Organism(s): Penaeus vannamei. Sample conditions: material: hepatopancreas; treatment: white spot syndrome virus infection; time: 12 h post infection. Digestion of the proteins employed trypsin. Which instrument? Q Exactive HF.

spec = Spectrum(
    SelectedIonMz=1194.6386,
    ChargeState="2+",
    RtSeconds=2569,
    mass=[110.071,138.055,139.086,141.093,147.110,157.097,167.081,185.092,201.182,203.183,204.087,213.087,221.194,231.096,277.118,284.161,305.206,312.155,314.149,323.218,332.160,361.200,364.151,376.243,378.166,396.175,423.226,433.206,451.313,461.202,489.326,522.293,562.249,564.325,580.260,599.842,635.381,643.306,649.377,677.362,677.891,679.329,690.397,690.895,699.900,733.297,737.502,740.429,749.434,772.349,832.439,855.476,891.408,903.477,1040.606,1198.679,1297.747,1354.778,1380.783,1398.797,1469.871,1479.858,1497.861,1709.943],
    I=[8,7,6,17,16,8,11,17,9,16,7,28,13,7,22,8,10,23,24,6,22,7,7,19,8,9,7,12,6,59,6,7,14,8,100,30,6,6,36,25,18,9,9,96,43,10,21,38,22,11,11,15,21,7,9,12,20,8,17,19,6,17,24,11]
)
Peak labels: y3 = 396.175 | y5 = 580.260 | y6 = 679.329 | y8 = 891.408 | b1 = 737.502 | b4 = 1040.606 | b6 = 1198.679 | b7 = 1297.747 | b8 = 1398.797 | b8 2+ = 699.900 | b9 = 1497.861 | b9 2+ = 749.434 | b11 = 1709.943 | b11 2+ = 855.476 | y2-H2O = 231.096 | y3-H2O = 378.166 | y5-H2O = 562.249 | b8-H2O = 1380.783 | b8-H2O 2+ = 690.895 | b9-H2O = 1479.858 | b9-H2O 2+ = 740.429 | a9 = 1469.871 | internal PS-CO = 157.097 | internal PS-H2O = 167.081 | internal PS = 185.092 | internal PD = 213.087 | internal FE = 277.118 | internal VPS = 284.161 | internal VPD = 312.155 | internal PSF-H2O = 314.149 | internal PSF = 332.160 | internal SFE = 364.151 | internal PSFE = 461.202 | internal PDVPSF = 643.306
Top candidate: [iTRAQ8plex]-K[iTRAQ8plex]SSESAVTVPDVPSFET
Estimated confidence: 99%
PTMs: an iTRAQ 8-plex tag on the N-terminus and an iTRAQ 8-plex tag on K1; Chemical formula: C91[13C]14H170N24[15N]2O36; Matched intensity: 68%; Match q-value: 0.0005; Neutral mass: 2387.263 Da; Specificity: one end was not made by the enzyme; Stretches of unproven order: S2-E4, S5-A6, P10-D11, P13-S14, F15-T17